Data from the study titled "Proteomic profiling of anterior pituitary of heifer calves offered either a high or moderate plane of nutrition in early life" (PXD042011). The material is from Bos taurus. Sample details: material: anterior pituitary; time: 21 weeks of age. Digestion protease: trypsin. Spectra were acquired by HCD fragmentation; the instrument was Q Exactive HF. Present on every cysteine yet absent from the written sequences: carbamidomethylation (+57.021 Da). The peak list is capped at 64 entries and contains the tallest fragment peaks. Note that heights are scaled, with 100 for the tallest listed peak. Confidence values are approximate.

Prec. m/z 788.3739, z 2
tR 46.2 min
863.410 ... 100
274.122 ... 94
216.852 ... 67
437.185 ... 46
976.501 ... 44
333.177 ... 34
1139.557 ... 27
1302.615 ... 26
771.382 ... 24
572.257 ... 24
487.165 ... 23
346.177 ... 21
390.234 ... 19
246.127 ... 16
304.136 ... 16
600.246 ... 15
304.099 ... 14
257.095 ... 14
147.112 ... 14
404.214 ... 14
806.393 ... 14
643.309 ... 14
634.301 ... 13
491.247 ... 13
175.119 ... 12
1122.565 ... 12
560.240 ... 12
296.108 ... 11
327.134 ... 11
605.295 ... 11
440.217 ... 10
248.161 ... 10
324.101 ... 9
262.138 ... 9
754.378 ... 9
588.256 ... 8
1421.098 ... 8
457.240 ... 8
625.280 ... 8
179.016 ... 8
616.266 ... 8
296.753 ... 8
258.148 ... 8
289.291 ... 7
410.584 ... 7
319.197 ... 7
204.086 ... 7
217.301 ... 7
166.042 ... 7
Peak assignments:
y1: 147.112
y2: 248.161
y3: 319.197
y4: 390.234
y6: 634.301
y8: 806.393
y9: 863.410
y10: 976.501
y11: 1139.557
y12: 1302.615
b2: 274.122
b3: 437.185
b4: 600.246
y12-NH3²⁺: 643.309
a2: 246.127
a4: 572.257
int CY-CO: 296.108
int CY: 324.101
int YY: 327.134
int YYI: 440.217
int CYY: 487.165
Top hit: LCYYIGATEDAATK
How sure: high
Chemical formula: C69H106N16O24S; Theoretical neutral mass: 1574.7287 Da; Precursor error: +2.9 ppm; Intensity explained: 59%; Bonds covered: 10 of 13; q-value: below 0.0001; Order taken from the database: L1-C2, A7-T8, E9-D10